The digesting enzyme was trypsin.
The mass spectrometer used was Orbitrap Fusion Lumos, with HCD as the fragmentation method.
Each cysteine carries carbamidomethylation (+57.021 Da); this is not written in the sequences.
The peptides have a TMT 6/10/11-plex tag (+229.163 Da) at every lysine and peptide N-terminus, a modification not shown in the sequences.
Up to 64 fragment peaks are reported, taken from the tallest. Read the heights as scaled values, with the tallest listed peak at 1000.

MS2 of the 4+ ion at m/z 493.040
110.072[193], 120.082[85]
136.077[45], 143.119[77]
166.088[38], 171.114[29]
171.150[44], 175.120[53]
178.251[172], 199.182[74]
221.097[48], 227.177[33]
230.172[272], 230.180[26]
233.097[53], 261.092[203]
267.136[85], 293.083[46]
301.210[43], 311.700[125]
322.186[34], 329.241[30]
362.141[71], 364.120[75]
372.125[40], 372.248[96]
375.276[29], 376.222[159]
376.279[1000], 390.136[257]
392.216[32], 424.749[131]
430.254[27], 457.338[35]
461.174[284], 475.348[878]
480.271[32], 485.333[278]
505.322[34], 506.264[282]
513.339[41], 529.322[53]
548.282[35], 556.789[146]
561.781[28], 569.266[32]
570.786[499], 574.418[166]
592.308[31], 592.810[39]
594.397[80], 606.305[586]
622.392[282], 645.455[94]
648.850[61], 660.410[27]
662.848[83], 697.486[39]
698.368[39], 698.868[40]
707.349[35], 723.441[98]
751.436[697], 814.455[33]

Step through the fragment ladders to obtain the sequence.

The precursor ion at m/z 493.040 carries charge 4+, so its neutral mass is 1968.131 Da.

y series, C-terminal end first, starting from the mass of water plus a proton (19.018):
y1 376.279: +357.261 = K(+229.16)
y2 475.348: +99.069 = V
y3 574.418: +99.070 = V
y4 645.455: +71.037 = A
End of the y ladder to MH+: 1323.68 = an open gap

Starting from a proton (1.007), the b series reads from the N-terminus:
b1 301.210: +300.203 = A with the terminal +229.16
b2 372.248: +71.038 = A
b3 485.333: +113.085 = L/I
b4 622.392: +137.059 = H
b5 751.436: +129.044 = E

From b 751.436, y 645.455 and the neutral mass: 573.25 = an open gap

Sequence with mass gaps: AALHE<gap 573.25>AVVK. I and L are not distinguished.

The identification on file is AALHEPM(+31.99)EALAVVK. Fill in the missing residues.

PM(+31.99)EAL weighs 573.247, for the gap of 573.25.
Its calculated mass is 1968.112 Da, and the precursor gives 1968.131.

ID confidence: 90%
Explained peaks:
110.072 → imm(H)
143.119 → int AV-28
171.114 → int AV
230.172 → whole tag
233.097 → int PM(+31.99)-28
261.092 → int PM(+31.99)
293.083 → int M(+31.99)E
301.210 → b1
311.700 → b4^2+
364.120 → int M(+31.99)EA
372.125 → int EPM(+31.99)-18
372.248 → b2
376.222 → b5^2+
376.279 → y1
390.136 → int EPM(+31.99)
424.749 → b6^2+
457.338 → a3
461.174 → int PM(+31.99)EA
475.348 → y2
485.333 → b3
506.264 → b7^2+
561.781 → b8-18^2+
570.786 → b8^2+
574.418 → y3
594.397 → a4
606.305 → b9^2+
622.392 → b4
645.455 → y4
662.848 → b10^2+
698.368 → b11^2+
698.868 → b11^2+ iso1
723.441 → a5
751.436 → b5